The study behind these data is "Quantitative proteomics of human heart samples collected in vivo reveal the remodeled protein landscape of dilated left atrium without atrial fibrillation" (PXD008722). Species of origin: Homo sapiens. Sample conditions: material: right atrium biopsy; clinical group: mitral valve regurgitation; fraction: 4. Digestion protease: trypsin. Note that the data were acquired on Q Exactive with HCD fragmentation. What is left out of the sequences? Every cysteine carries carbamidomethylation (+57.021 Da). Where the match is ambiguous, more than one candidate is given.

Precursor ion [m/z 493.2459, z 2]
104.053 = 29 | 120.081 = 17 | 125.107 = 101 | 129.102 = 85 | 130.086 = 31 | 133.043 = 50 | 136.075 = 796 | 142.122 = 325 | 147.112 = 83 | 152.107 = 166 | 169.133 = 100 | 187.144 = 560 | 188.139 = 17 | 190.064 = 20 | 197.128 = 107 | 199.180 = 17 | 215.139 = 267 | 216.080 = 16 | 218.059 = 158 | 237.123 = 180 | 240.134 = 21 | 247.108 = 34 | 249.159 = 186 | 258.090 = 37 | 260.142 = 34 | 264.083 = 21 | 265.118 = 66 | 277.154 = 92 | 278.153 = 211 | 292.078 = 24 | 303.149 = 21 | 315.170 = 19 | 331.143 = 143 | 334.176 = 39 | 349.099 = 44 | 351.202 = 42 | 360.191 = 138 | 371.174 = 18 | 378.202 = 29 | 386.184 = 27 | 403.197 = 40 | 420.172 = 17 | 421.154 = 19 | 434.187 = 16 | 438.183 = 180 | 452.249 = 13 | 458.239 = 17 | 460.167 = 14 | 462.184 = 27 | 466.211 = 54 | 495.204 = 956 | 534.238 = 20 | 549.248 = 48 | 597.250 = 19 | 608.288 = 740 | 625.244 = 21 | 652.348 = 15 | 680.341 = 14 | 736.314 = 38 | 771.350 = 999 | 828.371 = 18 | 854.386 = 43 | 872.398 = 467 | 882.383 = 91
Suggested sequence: LTYLGCMK
Est. probability: 99%
Close rivals: n/a
Mods: only the fixed ones; Matched intensity: 83%; Bonds covered: 7 of 7; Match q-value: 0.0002; Species: Homo sapiens; Observed mass: 984.477 Da; Stretches of unproven order: none
What each peak is:
104.053	imm M
129.102	y1-18
130.086	y1-17
133.043	imm C(cam)
136.075	imm Y
147.112	y1
187.144	a2
190.064	internal GC-28
197.128	b2-18
215.139	b2
218.059	internal GC
237.123	internal TY-28
247.108	internal TY-18
249.159	internal YL-28
260.142	y2-18
264.083	internal CM-28
265.118	internal TY
277.154	internal YL
278.153	y2
292.078	internal CM
331.143	internal LGC
334.176	internal YLG
349.099	internal GCM
360.191	b3-18
378.202	b3
420.172	y3-18
421.154	y3-17
438.183	y3
462.184	internal LGCM
495.204	y4
608.288	y5
771.350	y6
854.386	y7-18
872.398	y7